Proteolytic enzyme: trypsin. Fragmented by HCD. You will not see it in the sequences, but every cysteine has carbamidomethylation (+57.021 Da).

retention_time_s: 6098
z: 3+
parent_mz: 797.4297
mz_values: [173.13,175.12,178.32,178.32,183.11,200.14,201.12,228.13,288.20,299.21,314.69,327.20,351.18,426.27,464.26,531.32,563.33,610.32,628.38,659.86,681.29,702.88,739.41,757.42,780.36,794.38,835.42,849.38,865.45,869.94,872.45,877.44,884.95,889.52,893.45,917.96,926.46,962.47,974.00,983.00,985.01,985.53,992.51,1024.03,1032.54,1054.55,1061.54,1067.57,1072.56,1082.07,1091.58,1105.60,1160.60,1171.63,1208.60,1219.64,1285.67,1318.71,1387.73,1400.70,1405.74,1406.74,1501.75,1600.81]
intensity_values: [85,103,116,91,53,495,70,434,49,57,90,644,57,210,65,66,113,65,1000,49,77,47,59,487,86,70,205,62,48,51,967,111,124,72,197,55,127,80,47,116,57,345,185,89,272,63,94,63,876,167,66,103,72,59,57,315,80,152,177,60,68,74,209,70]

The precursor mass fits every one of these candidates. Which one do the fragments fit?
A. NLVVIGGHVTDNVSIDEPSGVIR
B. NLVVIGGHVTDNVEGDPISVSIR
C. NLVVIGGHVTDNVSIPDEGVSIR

Option A, NLVVIGGHVTDNVSIDEPSGVIR.

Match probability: 99%
Identified fragments: 175.12 is y1, 288.20 is y2, 531.32 is y5, 628.38 is y6, 314.69 is y6^2+, 757.42 is y7, 872.45 is y8, 985.53 is y9, 1072.56 is y10, 1171.63 is y11, 1285.67 is y12, 1400.70 is y13, 1501.75 is y14, 1600.81 is y15, 926.46 is y18^2+, 983.00 is y19^2+, 1032.54 is y20^2+, 1082.07 is y21^2+, 228.13 is b2, 327.20 is b3, 426.27 is b4, 889.52 is b9, 1105.60 is b11, 1219.64 is b12, 610.32 is b12^2+, 1318.71 is b13, 659.86 is b13^2+, 1405.74 is b14, 974.00 is b19^2+, 739.41 is y7-H2O, 1054.55 is y10-H2O, 917.96 is y18-NH3^2+, 1024.03 is y20-NH3^2+, 1387.73 is b14-H2O, 200.14 is a2, 299.21 is a3, 173.13 is int. VT-CO, 183.11 is int. VT-H2O, 201.12 is int. VT, 351.18 is int. GGHV, 1406.74 is b14 isotope